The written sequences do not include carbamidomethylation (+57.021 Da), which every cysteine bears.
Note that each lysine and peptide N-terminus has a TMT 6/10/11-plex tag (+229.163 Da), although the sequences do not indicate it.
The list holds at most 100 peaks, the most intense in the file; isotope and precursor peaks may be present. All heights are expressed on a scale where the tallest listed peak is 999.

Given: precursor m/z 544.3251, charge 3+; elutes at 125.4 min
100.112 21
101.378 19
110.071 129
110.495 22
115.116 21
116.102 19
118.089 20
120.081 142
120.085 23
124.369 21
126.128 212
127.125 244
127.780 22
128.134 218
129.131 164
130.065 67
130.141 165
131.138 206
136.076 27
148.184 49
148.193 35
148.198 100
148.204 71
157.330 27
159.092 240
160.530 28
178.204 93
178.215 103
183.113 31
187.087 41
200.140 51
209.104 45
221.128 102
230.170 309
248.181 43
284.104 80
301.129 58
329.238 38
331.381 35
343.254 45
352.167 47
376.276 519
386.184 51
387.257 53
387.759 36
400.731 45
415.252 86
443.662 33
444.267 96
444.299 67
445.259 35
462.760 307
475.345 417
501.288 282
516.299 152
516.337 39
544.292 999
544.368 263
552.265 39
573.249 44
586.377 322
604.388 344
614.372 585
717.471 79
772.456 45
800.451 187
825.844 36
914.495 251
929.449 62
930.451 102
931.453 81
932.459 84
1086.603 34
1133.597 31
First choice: VDGIWNLEVK - firm
Modified residues: only the fixed ones; Precursor error: +2.4 ppm; Bond coverage: 9 of 9; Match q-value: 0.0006; Protein match: Vitellogenin domain-containing protein (APOB, A0ABI7X5H2); Organism: Felis catus; Neutral mass: 1629.953 Da; Stretches of unproven order: none
Peak annotations:
126.128,tag reporter
127.125,tag reporter
128.134,tag reporter
129.131,tag reporter
130.141,tag reporter
131.138,tag reporter
159.092,imm W
230.170,whole tag
301.129,internal WN
329.238,b1+
376.276,y1+
444.267,b2+
475.345,y2+
501.288,b3+
586.377,y3-H2O+
604.388,y3+
614.372,b4+
717.471,y4+
772.456,a5+
800.451,b5+
914.495,b6+

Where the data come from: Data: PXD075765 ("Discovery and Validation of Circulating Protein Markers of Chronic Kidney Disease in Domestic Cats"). This sample is of Felis catus origin. For digestion, trypsin was used. The spectra were recorded on Orbitrap Fusion Lumos.